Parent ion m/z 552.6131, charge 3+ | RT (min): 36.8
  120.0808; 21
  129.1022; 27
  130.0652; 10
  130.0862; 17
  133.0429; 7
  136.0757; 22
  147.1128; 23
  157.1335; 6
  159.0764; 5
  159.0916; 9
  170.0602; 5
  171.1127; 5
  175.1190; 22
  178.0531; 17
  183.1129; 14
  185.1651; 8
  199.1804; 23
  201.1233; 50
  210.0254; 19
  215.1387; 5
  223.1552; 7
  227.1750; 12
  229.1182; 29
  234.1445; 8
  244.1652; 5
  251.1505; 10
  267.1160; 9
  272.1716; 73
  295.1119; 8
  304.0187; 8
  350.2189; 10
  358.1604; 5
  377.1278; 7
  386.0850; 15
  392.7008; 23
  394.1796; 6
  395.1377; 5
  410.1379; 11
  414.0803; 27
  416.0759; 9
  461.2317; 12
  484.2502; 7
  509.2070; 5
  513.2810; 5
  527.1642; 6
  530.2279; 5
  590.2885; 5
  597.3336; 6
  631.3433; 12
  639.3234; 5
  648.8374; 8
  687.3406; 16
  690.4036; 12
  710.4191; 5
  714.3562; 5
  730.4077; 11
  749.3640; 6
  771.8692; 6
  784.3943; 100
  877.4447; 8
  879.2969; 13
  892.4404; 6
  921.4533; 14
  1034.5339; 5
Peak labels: 175.1190 [y1], 590.2885 [y6], 687.3406 [y7], 784.3943 [y8], 392.7008 [y8++], 921.4533 [y9], 461.2317 [y9++], 1034.5339 [y10], 648.8374 [y12++], 714.3562 [y13++], 771.8692 [y14++], 229.1182 [b2], 201.1233 [a2], 350.2189 [int. VLH], 394.1796 [int. MYV], 410.1379 [int. DMY], 509.2070 [int. DMYV], 513.2810 [int. YVLH], 136.0757 [Imm-Y]
Leading candidate: LDMYVLHPPSAGAER
Probability: 0.99
Modified residues: none; Molecular formula: C73H114N20O22S; Calculated mass: 1654.8137 Da; Matched intensity: 40%; Bond coverage: 9 of 14; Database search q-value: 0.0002; Source protein: Microtubule-associated protein 1S (MAP1S, Q66K74); Location: 393-407; Order not shown by the fragments: Y4-V5, S10-E14

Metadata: Material from Homo sapiens was analysed. Experimental condition: material: oocyte (single cell); time: metaphase II; treatment: in vitro maturation. The peptides come from proteins digested with trypsin. Measured on Q Exactive HF (HCD).